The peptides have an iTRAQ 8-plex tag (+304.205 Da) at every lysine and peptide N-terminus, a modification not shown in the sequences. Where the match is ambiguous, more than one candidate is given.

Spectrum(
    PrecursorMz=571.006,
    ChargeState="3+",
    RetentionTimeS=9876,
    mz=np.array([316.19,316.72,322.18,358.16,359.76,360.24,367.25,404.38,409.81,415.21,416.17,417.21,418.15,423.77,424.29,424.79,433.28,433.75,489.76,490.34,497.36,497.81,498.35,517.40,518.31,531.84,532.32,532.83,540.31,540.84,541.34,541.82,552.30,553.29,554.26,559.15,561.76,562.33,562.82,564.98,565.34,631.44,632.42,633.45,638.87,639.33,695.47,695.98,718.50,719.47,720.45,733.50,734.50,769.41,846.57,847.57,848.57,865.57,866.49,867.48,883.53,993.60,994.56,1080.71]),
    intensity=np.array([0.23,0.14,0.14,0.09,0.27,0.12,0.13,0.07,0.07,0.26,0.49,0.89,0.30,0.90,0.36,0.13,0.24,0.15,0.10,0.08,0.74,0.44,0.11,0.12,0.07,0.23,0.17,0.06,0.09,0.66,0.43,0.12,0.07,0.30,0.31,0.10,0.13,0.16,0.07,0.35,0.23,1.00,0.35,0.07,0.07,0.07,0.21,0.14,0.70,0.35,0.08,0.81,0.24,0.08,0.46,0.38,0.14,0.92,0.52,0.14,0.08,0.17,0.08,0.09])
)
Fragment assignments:
322.18 y2
359.76 y6²⁺
404.38 b1
433.28 y7²⁺
489.76 y8²⁺
497.36 b6²⁺
517.40 b2
531.84 b7-H2O²⁺
540.84 b7²⁺
554.26 y9²⁺
564.98 prec-H2O³⁺
631.44 y5
632.42 y5 M+1
638.87 b9²⁺
695.47 b10²⁺
718.50 y6
719.47 y6 M+1
733.50 b4
734.50 b4 M+1
846.57 b5
865.57 y7
866.49 y7 M+1
993.60 b6
994.56 b6 M+1
1080.71 b7
First choice: VLSEIFSPVLFR (prob. 99%)
Modified residues: only the fixed ones; Calculated monoisotopic mass: 1710.0023 Da; Backbone bonds with an ion: 9 of 11; Protein's organism: Mus musculus

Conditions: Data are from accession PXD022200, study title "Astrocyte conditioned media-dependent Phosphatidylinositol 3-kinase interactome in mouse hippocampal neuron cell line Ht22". Organism(s): Mus musculus. Light formalin crosslinking, p85 PI3K immunoprecipitation, urea denaturation, TCEP/4-vinylpyridine, trypsin digest, iTRAQ 8plex, pooled; C18 pH 2 cleanup plus high-pH RP fractions; 260-min nano-LC C18, Orbitrap Fusion SPS-MS3 reporter quantification. Protein cleavage by trypsin. Acquisition: CID on Orbitrap Fusion. Low-resolution MS/MS; allow 0.5 m/z on fragment masses.